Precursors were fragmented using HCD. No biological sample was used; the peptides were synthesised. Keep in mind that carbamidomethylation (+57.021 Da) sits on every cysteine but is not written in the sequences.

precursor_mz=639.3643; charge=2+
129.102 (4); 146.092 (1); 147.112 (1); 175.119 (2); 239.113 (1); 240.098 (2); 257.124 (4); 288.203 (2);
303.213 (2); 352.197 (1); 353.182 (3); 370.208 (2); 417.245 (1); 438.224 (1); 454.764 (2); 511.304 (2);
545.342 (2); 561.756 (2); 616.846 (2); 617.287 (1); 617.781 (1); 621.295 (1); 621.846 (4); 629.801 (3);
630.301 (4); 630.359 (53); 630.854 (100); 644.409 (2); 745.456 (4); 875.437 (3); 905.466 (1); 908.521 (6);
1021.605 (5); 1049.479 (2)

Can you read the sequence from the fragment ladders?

Precursor (2+) at m/z 639.3643: neutral mass 1276.714 Da.

y ladder, read from the C-terminal end, beginning with water plus a proton (19.018):
y1 175.119: +156.101 = R
y2 288.203: +113.084 = L/I
y3 417.245: +129.042 = E
y4 545.342: +128.097 = K
y5 644.409: +99.067 = V
y6 745.456: +101.047 = T
y7 908.521: +163.065 = Y
y8 1021.605: +113.084 = L/I
Step from the final y ion to the whole peptide (MH+): 256.12 = possibly Q + Q

Reading the b ions from the N-terminus, with a proton (1.007) as the start:
b2 257.124: +256.117 = possibly Q + Q
b3 370.208: +113.084 = L/I

Combined: (256.117 Da)LYTVKELR. These steps give only the mass of each gap. Each L may be isoleucine.

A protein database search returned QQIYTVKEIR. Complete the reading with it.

256.117 = QQ (calculated 256.117)
Its calculated mass is 1276.714 Da, and the precursor gives 1276.714.

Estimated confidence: 99%
Fragment ions: 630.854 = prec-NH3++, 630.359 = prec-H2O++, 908.521 = y7, 1021.605 = y8, 257.124 = b2, 745.456 = y6, 353.182 = b3-NH3, 175.119 = y1, 545.342 = y4, 288.203 = y2, 511.304 = y8++, 370.208 = b3, 454.764 = y7++, 240.098 = b2-NH3, 644.409 = y5, 352.197 = b3-H2O, 417.245 = y3, 617.287 = b5-NH3, 239.113 = b2-H2O